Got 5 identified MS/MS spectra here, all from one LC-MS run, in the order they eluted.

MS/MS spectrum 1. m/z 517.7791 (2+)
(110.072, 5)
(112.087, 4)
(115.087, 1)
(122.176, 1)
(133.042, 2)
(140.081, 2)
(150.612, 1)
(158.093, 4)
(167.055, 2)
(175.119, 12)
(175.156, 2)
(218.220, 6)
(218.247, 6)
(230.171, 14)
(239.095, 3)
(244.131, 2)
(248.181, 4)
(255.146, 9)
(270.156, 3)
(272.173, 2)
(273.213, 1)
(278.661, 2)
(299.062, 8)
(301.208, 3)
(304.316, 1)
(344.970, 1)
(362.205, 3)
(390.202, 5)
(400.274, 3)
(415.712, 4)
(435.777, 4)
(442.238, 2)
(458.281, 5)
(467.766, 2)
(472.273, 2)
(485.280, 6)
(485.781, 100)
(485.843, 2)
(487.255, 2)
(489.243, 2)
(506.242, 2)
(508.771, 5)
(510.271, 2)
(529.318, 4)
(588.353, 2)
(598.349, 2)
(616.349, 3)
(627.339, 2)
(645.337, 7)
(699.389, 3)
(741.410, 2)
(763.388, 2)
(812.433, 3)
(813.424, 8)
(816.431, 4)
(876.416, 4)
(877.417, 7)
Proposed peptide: [TMT6plex]-AVESM[Oxidation]PR
Confidence in the match: firm
Competing matches: none
Precursor mass error: +0.7 ppm; Cleavages seen: 6 of 6
Fragment matches:
(110.072, 5) [?]
(112.087, 4) [imm(R-NH3)]
(115.087, 1) [?]
(122.176, 1) [?]
(133.042, 2) [?]
(140.081, 2) [?]
(150.612, 1) [?]
(158.093, 4) [y1-NH3]
(167.055, 2) [?]
(175.119, 12) [y1]
(175.156, 2) [?]
(218.220, 6) [?]
(218.247, 6) [?]
(230.171, 14) [tag ion]
(239.095, 3) [?]
(244.131, 2) [?]
(248.181, 4) [?]
(255.146, 9) [y2-NH3]
(270.156, 3) [?]
(272.173, 2) [y2]
(273.213, 1) [a1]
(278.661, 2) [?]
(299.062, 8) [?]
(301.208, 3) [b1]
(304.316, 1) [?]
(344.970, 1) [?]
(362.205, 3) [?]
(390.202, 5) [?]
(400.274, 3) [b2]
(415.712, 4) [?]
(435.777, 4) [?]
(442.238, 2) [y4-CH4SO]
(458.281, 5) [?]
(467.766, 2) [?]
(472.273, 2) [?]
(485.280, 6) [?]
(485.781, 100) [precursor-CH4SO++]
(485.843, 2) [?]
(487.255, 2) [?]
(489.243, 2) [?]
(506.242, 2) [y4]
(508.771, 5) [precursor-H2O++]
(510.271, 2) [?]
(529.318, 4) [b3]
(588.353, 2) [a4]
(598.349, 2) [b4-H2O]
(616.349, 3) [b4]
(627.339, 2) [?]
(645.337, 7) [?]
(699.389, 3) [b5-CH4SO]
(741.410, 2) [?]
(763.388, 2) [b5]
(812.433, 3) [?]
(813.424, 8) [?]
(816.431, 4) [?]
(876.416, 4) [?]
(877.417, 7) [?]

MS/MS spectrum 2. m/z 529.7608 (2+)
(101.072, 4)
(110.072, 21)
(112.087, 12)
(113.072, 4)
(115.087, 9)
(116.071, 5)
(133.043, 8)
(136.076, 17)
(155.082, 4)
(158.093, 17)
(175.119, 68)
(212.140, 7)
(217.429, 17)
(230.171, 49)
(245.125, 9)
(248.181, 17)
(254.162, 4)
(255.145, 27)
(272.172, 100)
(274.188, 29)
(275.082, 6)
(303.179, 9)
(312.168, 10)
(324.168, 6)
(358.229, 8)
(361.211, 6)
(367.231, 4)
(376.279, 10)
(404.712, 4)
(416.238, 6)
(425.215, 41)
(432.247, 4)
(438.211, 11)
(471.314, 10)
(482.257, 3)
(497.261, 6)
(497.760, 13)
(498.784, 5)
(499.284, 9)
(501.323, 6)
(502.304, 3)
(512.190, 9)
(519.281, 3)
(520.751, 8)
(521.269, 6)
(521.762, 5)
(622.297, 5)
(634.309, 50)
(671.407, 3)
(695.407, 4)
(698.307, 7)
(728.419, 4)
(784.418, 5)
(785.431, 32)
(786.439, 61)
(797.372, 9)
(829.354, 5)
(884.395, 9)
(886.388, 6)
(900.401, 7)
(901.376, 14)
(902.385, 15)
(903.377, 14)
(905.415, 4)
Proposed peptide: [TMT6plex]-MASDYSR
Confidence in the match: firm
Competing matches: none
Precursor mass error: +0.5 ppm; Cleavages seen: 6 of 6
Fragment matches:
(101.072, 4) [?]
(110.072, 21) [?]
(112.087, 12) [imm(R-NH3)]
(113.072, 4) [?]
(115.087, 9) [?]
(116.071, 5) [?]
(133.043, 8) [?]
(136.076, 17) [imm(Y)]
(155.082, 4) [?]
(158.093, 17) [y1-NH3]
(175.119, 68) [y1]
(212.140, 7) [?]
(217.429, 17) [?]
(230.171, 49) [tag ion]
(245.125, 9) [y2-NH3]
(248.181, 17) [?]
(254.162, 4) [?]
(255.145, 27) [?]
(272.172, 100) [?]
(274.188, 29) [?]
(275.082, 6) [?]
(303.179, 9) [?]
(312.168, 10) [?]
(324.168, 6) [?]
(358.229, 8) [?]
(361.211, 6) [b1]
(367.231, 4) [?]
(376.279, 10) [?]
(404.712, 4) [?]
(416.238, 6) [?]
(425.215, 41) [y3]
(432.247, 4) [b2]
(438.211, 11) [?]
(471.314, 10) [?]
(482.257, 3) [?]
(497.261, 6) [?]
(497.760, 13) [?]
(498.784, 5) [?]
(499.284, 9) [?]
(501.323, 6) [?]
(502.304, 3) [?]
(512.190, 9) [?]
(519.281, 3) [b3]
(520.751, 8) [precursor-H2O++]
(521.269, 6) [?]
(521.762, 5) [?]
(622.297, 5) [?]
(634.309, 50) [b4]
(671.407, 3) [?]
(695.407, 4) [?]
(698.307, 7) [y6]
(728.419, 4) [?]
(784.418, 5) [?]
(785.431, 32) [?]
(786.439, 61) [?]
(797.372, 9) [b5]
(829.354, 5) [?]
(884.395, 9) [b6]
(886.388, 6) [?]
(900.401, 7) [?]
(901.376, 14) [?]
(902.385, 15) [?]
(903.377, 14) [?]
(905.415, 4) [?]

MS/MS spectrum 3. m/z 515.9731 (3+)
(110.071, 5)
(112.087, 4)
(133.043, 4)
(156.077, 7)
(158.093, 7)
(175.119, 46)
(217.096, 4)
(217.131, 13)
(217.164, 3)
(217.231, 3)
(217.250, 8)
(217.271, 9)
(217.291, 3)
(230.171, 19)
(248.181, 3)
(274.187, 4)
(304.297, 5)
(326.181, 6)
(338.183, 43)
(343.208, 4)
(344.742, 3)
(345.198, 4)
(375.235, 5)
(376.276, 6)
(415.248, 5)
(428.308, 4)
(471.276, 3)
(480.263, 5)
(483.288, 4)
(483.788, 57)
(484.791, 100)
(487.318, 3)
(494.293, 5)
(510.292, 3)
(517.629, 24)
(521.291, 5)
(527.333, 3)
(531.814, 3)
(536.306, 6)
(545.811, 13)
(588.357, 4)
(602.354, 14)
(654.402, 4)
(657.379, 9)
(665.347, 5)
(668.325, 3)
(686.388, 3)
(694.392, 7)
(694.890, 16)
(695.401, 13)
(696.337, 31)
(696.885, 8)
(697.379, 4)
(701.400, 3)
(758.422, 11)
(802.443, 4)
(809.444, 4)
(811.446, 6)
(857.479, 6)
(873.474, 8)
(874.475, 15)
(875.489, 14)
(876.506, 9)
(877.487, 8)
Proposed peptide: [TMT6plex]-EK[TMT6plex]ESSAIPAR
Confidence in the match: firm
Competing matches: none
Precursor mass error: +3.0 ppm; Cleavages seen: 5 of 9
Fragment matches:
(110.071, 5) [?]
(112.087, 4) [imm(R-NH3)]
(133.043, 4) [?]
(156.077, 7) [?]
(158.093, 7) [y1-NH3]
(175.119, 46) [y1]
(217.096, 4) [?]
(217.131, 13) [?]
(217.164, 3) [?]
(217.231, 3) [?]
(217.250, 8) [?]
(217.271, 9) [?]
(217.291, 3) [?]
(230.171, 19) [tag ion]
(248.181, 3) [?]
(274.187, 4) [?]
(304.297, 5) [?]
(326.181, 6) [y3-NH3]
(338.183, 43) [?]
(343.208, 4) [y3]
(344.742, 3) [?]
(345.198, 4) [?]
(375.235, 5) [?]
(376.276, 6) [?]
(415.248, 5) [?]
(428.308, 4) [?]
(471.276, 3) [?]
(480.263, 5) [?]
(483.288, 4) [?]
(483.788, 57) [?]
(484.791, 100) [?]
(487.318, 3) [?]
(494.293, 5) [?]
(510.292, 3) [b5++]
(517.629, 24) [?]
(521.291, 5) [?]
(527.333, 3) [y5]
(531.814, 3) [?]
(536.306, 6) [?]
(545.811, 13) [b6++]
(588.357, 4) [?]
(602.354, 14) [b7++]
(654.402, 4) [?]
(657.379, 9) [?]
(665.347, 5) [?]
(668.325, 3) [?]
(686.388, 3) [?]
(694.392, 7) [?]
(694.890, 16) [?]
(695.401, 13) [?]
(696.337, 31) [?]
(696.885, 8) [?]
(697.379, 4) [?]
(701.400, 3) [y7]
(758.422, 11) [?]
(802.443, 4) [?]
(809.444, 4) [?]
(811.446, 6) [?]
(857.479, 6) [?]
(873.474, 8) [?]
(874.475, 15) [?]
(875.489, 14) [?]
(876.506, 9) [?]
(877.487, 8) [?]

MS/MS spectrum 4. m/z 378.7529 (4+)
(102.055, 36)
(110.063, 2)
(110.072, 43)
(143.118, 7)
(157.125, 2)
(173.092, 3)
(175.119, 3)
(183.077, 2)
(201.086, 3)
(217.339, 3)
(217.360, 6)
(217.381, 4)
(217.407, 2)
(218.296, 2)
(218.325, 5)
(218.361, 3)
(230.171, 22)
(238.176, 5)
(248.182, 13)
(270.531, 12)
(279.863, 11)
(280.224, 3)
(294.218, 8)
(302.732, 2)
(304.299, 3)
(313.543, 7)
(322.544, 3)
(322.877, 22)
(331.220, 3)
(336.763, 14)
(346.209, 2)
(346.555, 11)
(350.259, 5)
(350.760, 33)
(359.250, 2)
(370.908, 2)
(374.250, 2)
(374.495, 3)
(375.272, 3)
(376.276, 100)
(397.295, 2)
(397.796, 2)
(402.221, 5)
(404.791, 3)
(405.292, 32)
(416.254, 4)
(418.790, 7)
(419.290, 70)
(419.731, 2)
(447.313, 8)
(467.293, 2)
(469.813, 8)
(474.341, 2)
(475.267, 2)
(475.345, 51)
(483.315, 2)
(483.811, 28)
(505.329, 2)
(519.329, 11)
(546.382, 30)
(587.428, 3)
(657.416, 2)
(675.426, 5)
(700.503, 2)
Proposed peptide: [TMT6plex]-K[TMT6plex]LHEAVK[TMT6plex]
Confidence in the match: firm
Competing matches: none
Precursor mass error: +1.4 ppm; Cleavages seen: 6 of 6
Fragment matches:
(102.055, 36) [imm(E)]
(110.063, 2) [?]
(110.072, 43) [imm(H)]
(143.118, 7) [?]
(157.125, 2) [?]
(173.092, 3) [int. EA-CO]
(175.119, 3) [?]
(183.077, 2) [int. EA-H2O]
(201.086, 3) [int. EA]
(217.339, 3) [?]
(217.360, 6) [?]
(217.381, 4) [?]
(217.407, 2) [?]
(218.296, 2) [?]
(218.325, 5) [?]
(218.361, 3) [?]
(230.171, 22) [tag ion]
(238.176, 5) [y2++]
(248.182, 13) [?]
(270.531, 12) [?]
(279.863, 11) [b3+++]
(280.224, 3) [?]
(294.218, 8) [b1++]
(302.732, 2) [?]
(304.299, 3) [?]
(313.543, 7) [?]
(322.544, 3) [?]
(322.877, 22) [b4+++]
(331.220, 3) [?]
(336.763, 14) [?]
(346.209, 2) [?]
(346.555, 11) [b5+++]
(350.259, 5) [?]
(350.760, 33) [b2++]
(359.250, 2) [y1-NH3]
(370.908, 2) [?]
(374.250, 2) [precursor-H2O++++]
(374.495, 3) [precursor-NH3++++]
(375.272, 3) [?]
(376.276, 100) [y1]
(397.295, 2) [?]
(397.796, 2) [?]
(402.221, 5) [?]
(404.791, 3) [?]
(405.292, 32) [?]
(416.254, 4) [?]
(418.790, 7) [?]
(419.290, 70) [b3++]
(419.731, 2) [?]
(447.313, 8) [?]
(467.293, 2) [?]
(469.813, 8) [?]
(474.341, 2) [?]
(475.267, 2) [?]
(475.345, 51) [y2]
(483.315, 2) [?]
(483.811, 28) [b4++]
(505.329, 2) [?]
(519.329, 11) [b5++]
(546.382, 30) [y3]
(587.428, 3) [b1]
(657.416, 2) [y4-H2O]
(675.426, 5) [y4]
(700.503, 2) [?]

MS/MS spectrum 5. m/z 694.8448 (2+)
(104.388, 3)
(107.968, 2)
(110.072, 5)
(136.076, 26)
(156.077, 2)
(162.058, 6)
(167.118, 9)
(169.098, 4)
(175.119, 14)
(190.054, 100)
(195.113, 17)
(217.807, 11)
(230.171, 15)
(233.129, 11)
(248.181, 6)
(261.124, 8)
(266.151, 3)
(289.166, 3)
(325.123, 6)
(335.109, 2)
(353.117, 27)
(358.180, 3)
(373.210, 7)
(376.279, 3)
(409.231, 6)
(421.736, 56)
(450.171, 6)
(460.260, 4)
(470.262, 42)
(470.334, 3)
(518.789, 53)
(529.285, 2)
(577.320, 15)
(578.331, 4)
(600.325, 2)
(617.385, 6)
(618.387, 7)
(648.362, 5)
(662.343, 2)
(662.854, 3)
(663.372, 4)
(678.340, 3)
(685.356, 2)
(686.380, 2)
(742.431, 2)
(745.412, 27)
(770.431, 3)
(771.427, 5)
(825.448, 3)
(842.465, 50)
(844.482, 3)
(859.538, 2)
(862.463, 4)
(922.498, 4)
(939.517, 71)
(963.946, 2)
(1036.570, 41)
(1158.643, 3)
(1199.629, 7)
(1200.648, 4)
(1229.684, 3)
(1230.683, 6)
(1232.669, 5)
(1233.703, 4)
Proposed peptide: [Acetyl]-M[Oxidation]YPPPPAPAPHR
Confidence in the match: firm
Competing matches: none
Precursor mass error: +3.1 ppm; Cleavages seen: 9 of 11
Fragment matches:
(104.388, 3) [?]
(107.968, 2) [?]
(110.072, 5) [imm(H)]
(136.076, 26) [imm(Y)]
(156.077, 2) [?]
(162.058, 6) [a1]
(167.118, 9) [int. PP-CO]
(169.098, 4) [int. PA]
(175.119, 14) [y1]
(190.054, 100) [b1]
(195.113, 17) [int. PP]
(217.807, 11) [?]
(230.171, 15) [?]
(233.129, 11) [int. YP-CO]
(248.181, 6) [?]
(261.124, 8) [int. YP]
(266.151, 3) [int. PPA]
(289.166, 3) [?]
(325.123, 6) [a2]
(335.109, 2) [b2-H2O]
(353.117, 27) [b2]
(358.180, 3) [?]
(373.210, 7) [y7++]
(376.279, 3) [?]
(409.231, 6) [y3]
(421.736, 56) [y8++]
(450.171, 6) [b3]
(460.260, 4) [?]
(470.262, 42) [y9++]
(470.334, 3) [?]
(518.789, 53) [y10++]
(529.285, 2) [?]
(577.320, 15) [y5]
(578.331, 4) [?]
(600.325, 2) [y11++]
(617.385, 6) [?]
(618.387, 7) [?]
(648.362, 5) [y6]
(662.343, 2) [?]
(662.854, 3) [?]
(663.372, 4) [?]
(678.340, 3) [?]
(685.356, 2) [?]
(686.380, 2) [?]
(742.431, 2) [?]
(745.412, 27) [y7]
(770.431, 3) [?]
(771.427, 5) [?]
(825.448, 3) [?]
(842.465, 50) [y8]
(844.482, 3) [?]
(859.538, 2) [?]
(862.463, 4) [?]
(922.498, 4) [y9-NH3]
(939.517, 71) [y9]
(963.946, 2) [?]
(1036.570, 41) [y10]
(1158.643, 3) [?]
(1199.629, 7) [y11]
(1200.648, 4) [?]
(1229.684, 3) [?]
(1230.683, 6) [?]
(1232.669, 5) [?]
(1233.703, 4) [?]

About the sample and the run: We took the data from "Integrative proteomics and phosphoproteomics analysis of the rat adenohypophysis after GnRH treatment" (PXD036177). The sample is from Rattus norvegicus. Conditions of this sample: material: adenohypophysis; multiplexed conditions: negative control and GnRH (gonadorelin) treated. Enzymatic digestion was performed using trypsin. Instrument: Q Exactive HF (fragmentation by HCD).